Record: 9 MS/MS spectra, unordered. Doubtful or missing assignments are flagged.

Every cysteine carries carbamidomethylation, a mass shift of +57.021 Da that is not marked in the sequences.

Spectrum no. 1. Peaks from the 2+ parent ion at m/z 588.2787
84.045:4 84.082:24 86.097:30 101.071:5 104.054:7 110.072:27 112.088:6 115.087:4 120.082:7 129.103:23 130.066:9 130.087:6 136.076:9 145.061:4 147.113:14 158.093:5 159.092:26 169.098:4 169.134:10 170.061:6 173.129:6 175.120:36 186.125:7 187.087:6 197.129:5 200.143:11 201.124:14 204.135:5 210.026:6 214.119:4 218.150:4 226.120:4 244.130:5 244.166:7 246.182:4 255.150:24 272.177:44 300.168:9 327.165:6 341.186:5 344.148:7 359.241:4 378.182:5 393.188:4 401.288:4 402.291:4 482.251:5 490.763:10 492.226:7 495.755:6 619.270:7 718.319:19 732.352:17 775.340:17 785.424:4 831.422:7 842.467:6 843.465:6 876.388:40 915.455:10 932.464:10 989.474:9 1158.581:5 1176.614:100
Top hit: WLTGPENCAK, probability 99%
Mods: only the fixed ones
Ions assigned: a2 = 272.177, y8 = 876.388, imm L/I = 86.097, imm W = 159.092, imm K-NH3 = 84.082, y1-H2O = 129.103, y6 = 718.319, y7 = 775.340, y1 = 147.113, y2-NH3 = 201.124, b2 = 300.168, y9 = 989.474, y4 = 492.226, y1-NH3 = 130.087, y3 = 378.182, y2 = 218.150, imm E-H2O = 84.045

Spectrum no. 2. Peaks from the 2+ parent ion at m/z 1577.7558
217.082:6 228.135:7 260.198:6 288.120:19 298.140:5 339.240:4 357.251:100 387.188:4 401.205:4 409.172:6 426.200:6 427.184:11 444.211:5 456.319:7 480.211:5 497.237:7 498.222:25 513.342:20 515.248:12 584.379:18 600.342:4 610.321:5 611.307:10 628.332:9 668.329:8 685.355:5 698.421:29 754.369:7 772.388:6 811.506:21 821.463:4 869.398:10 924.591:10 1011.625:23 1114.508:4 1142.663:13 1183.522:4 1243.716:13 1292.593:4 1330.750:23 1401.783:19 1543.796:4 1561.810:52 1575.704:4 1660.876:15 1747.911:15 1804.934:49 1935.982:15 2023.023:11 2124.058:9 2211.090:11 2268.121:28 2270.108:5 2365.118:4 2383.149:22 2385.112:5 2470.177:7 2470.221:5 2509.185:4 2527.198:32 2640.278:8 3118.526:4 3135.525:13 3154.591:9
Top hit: ESAGVAGLSHDGSLIAVEHTEHGDAMHSAIR, probability 55%; or ESAGVGALSHDGSLIAVEHTEHGDAMHSAIR, probability 5%
Ions assigned (first sequence): y22 = 2383.149, b3 = 288.120, b6 = 515.248, y25 = 2640.278, b9-H2O = 754.369, y23 = 2470.177, b6-H2O = 497.237, b5-H2O = 426.200, b2 = 217.082, b9 = 772.388, b5 = 444.211, b8 = 685.355, y22-H2O = 2365.118

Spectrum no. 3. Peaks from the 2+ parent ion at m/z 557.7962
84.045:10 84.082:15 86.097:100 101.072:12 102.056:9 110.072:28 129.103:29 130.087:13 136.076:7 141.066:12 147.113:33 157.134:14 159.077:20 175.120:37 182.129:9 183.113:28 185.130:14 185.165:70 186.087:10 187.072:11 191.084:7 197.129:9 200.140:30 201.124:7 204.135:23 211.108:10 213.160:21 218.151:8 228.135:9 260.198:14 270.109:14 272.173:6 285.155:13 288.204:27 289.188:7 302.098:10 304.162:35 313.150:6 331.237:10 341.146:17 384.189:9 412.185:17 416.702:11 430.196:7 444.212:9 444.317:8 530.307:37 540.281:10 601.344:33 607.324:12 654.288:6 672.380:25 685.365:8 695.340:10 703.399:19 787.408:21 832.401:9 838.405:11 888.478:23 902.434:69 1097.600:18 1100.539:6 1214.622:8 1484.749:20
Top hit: LVDDAAGAVAGR, probability 99%
Mods: none
Ions assigned: imm L/I = 86.097, a2 = 185.165, y10 = 902.434, y1 = 175.120, y6 = 530.307, y7 = 601.344, y8 = 672.380, b2 = 213.160, y9 = 787.408, internal-DDA = 302.098, b8-H2O = 695.340, internal-GAV = 228.135

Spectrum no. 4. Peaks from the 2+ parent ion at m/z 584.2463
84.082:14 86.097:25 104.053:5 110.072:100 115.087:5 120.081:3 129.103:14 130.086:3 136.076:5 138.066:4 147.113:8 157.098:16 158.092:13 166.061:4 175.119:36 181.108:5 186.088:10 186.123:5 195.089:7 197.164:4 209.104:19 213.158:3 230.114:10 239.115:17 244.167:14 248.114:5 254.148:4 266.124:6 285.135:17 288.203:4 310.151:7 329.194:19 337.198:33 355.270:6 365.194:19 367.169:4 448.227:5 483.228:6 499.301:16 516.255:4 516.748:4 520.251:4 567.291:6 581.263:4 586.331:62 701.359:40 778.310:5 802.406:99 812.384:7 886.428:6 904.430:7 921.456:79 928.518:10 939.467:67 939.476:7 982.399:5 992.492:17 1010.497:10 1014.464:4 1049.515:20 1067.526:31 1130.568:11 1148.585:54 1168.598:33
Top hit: NAGFSSCDPGR, probability 90%
Mods: only the fixed ones
Ions assigned: y1 = 175.119, y3 = 329.194, a2 = 158.092, b2 = 186.088, y9 = 982.399, y7 = 778.310, imm F = 120.081

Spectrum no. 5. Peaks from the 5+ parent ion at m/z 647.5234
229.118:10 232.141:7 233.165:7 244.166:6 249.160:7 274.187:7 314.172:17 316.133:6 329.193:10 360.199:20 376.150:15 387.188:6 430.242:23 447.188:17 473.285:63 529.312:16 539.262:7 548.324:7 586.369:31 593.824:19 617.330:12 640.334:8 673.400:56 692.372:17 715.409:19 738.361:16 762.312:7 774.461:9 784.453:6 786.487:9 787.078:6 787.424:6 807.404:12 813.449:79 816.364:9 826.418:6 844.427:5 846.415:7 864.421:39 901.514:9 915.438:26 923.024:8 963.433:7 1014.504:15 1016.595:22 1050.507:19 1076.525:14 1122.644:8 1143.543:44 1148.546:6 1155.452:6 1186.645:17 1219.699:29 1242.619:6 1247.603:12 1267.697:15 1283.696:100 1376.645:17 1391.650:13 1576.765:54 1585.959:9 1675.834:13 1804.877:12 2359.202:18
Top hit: DPYAPSMIMVTHHVEEIPPGFTHVLM[Oxidation]IR, probability 90%
Mods: oxidation on M26
Ions assigned: y11 = 1283.696, y11-CH4SO = 1219.699, y10++ = 593.824, y20 = 2359.202, y10 = 1186.645, b4 = 447.188, b3 = 376.150, y10-CH4SO = 1122.644, y4 = 548.324, b7 = 762.312, y20+++ = 787.078, y6 = 784.453

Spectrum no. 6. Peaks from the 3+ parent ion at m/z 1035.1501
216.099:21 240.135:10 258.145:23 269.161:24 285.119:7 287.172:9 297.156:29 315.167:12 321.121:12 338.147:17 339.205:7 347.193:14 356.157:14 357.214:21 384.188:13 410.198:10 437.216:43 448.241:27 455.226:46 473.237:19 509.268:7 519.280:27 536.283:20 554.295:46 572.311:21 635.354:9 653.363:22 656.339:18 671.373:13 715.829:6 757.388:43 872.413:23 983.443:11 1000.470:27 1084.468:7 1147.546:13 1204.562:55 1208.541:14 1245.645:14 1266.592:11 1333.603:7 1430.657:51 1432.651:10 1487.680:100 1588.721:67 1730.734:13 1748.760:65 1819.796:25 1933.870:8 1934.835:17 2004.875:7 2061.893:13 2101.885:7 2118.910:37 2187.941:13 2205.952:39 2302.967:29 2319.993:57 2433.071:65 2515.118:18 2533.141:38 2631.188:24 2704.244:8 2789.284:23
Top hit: GGTVSAVVLNSGGANACTGPEGFQDTHATAEK, probability 99%
Mods: only the fixed ones
Ions assigned: y14 = 1487.680, y15 = 1588.721, y24 = 2433.071, y16 = 1748.760, y23 = 2319.993, y11 = 1204.562, y13 = 1430.657, b6-H2O = 455.226, b7-H2O = 554.295, y7 = 757.388, y22 = 2205.952, y21 = 2118.910, b4-H2O = 297.156, y23-NH3 = 2302.967, y4 = 448.241, y9 = 1000.470, y5 = 519.280, y17 = 1819.796, y26 = 2631.188, y2-H2O = 258.145, y8 = 872.413, y28 = 2789.284, b8-H2O = 653.363, b3 = 216.099, b7 = 572.311, internal-VSAV = 357.214, b6 = 473.237, y6 = 656.339, y25-NH3 = 2515.118, y24-NH3++ = 1208.541, y3 = 347.193, y16-H2O = 1730.734, y20 = 2061.893, y22-H2O = 2187.941, y10 = 1147.546, b5-H2O = 384.188, b8 = 671.373, b4 = 315.167, y9-NH3 = 983.443, a4 = 287.172, y21-NH3 = 2101.885, y19 = 2004.875, y12 = 1333.603, y13++ = 715.829

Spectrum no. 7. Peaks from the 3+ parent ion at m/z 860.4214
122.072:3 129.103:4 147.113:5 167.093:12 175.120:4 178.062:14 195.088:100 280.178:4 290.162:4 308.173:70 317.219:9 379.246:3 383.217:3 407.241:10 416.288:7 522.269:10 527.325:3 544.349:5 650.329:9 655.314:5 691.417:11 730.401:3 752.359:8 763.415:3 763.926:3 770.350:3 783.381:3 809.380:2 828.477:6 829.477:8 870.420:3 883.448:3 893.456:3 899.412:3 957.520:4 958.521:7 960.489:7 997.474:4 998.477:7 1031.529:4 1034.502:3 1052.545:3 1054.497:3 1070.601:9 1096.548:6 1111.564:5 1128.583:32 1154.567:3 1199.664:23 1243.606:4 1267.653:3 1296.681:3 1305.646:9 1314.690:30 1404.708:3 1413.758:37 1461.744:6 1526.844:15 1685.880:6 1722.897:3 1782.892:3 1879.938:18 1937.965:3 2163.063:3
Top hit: SGTTAGPAGPPAGGGSLDPATETFVAHR, probability 90%
Mods: none
Ions assigned: y10 = 1128.583, y19 = 1879.938, y8 = 960.489, y10-NH3 = 1111.564, y11 = 1243.606, y9 = 1031.529, y1 = 175.120, y3 = 383.217, y6 = 730.401, y18 = 1782.892

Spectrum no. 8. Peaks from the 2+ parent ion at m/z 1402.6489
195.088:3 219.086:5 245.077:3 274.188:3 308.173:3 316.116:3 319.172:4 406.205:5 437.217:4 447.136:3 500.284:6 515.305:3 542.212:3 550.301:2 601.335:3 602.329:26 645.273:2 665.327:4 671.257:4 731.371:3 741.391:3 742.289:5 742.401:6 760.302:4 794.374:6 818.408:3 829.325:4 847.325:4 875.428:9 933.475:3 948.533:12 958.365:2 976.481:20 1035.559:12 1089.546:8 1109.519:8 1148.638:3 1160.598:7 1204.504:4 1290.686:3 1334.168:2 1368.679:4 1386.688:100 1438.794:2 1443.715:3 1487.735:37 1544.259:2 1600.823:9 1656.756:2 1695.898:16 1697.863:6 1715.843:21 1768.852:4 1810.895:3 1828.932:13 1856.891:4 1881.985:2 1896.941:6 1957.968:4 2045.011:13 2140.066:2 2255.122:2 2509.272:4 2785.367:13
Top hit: ELSDDEASELDLTPEAITGSEPVSGSR, probability 99%
Mods: none
Ions assigned: y14 = 1386.688, y15 = 1487.735, y6 = 602.329, y17 = 1715.843, y10 = 976.481, y20 = 2045.011, y18 = 1828.932, y16 = 1600.823, y9 = 875.428, y11 = 1089.546, y12 = 1160.598, y17-H2O = 1697.863, y4 = 406.205, b7-H2O = 742.289, b6-H2O = 671.257, y14-H2O = 1368.679, y3 = 319.172, b7 = 760.302, b11 = 1204.504, b8 = 847.325, y19 = 1957.968, b8-H2O = 829.325, internal-DE = 245.077, y7 = 731.371, b5-H2O = 542.212, y8 = 818.408, y18-H2O = 1810.895, internal-DEA = 316.116, internal-SDDE = 447.136, b9-H2O = 958.365

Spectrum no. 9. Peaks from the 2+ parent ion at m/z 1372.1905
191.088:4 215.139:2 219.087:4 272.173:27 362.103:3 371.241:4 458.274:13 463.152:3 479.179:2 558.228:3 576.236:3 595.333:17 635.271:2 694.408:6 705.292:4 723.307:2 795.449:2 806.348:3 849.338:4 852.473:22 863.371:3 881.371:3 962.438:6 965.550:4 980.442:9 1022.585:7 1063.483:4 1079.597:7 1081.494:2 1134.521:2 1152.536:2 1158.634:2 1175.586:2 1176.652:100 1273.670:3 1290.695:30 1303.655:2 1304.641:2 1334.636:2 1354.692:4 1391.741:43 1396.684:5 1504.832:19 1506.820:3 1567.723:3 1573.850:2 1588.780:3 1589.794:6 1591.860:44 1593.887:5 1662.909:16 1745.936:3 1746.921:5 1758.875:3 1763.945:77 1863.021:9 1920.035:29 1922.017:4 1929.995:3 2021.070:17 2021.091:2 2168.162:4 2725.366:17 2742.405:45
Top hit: LTMDDFTGVTASLTNPGGIGTVHSVPR, probability 99%
Mods: none
Ions assigned: y12 = 1176.652, y18 = 1763.945, y16 = 1591.860, y14 = 1391.741, y13 = 1290.695, y20 = 1920.035, y2 = 272.173, y8 = 852.473, y15 = 1504.832, y21 = 2021.070, y5 = 595.333, y17 = 1662.909, y4 = 458.274, y19 = 1863.021, b9 = 980.442, y11 = 1079.597, y10 = 1022.585, b9-H2O = 962.438, y6 = 694.408, y18-NH3 = 1746.921, y22 = 2168.162, y9 = 965.550, b10-H2O = 1063.483, y3 = 371.241, b6-H2O = 705.292, b7-H2O = 806.348, b8-H2O = 863.371, internal-TMDD = 463.152, b5 = 576.236, b15 = 1567.723, y13-NH3 = 1273.670, internal-MDD = 362.103, b8 = 881.371, y18-H2O = 1745.936, b5-H2O = 558.228, b13-H2O = 1334.636, y12-H2O = 1158.634, y7 = 795.449, b11-H2O = 1134.521, y16-H2O = 1573.850, b10 = 1081.494, b11 = 1152.536, b6 = 723.307, internal-DDFT = 479.179, b2 = 215.139

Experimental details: Derived from Streptomyces rimosus subsp. rimosus. Digest: trypsin. Data were collected on Q Exactive HF. Processing: isotope clusters collapsed and converted to charge 1; other peaks left as measured.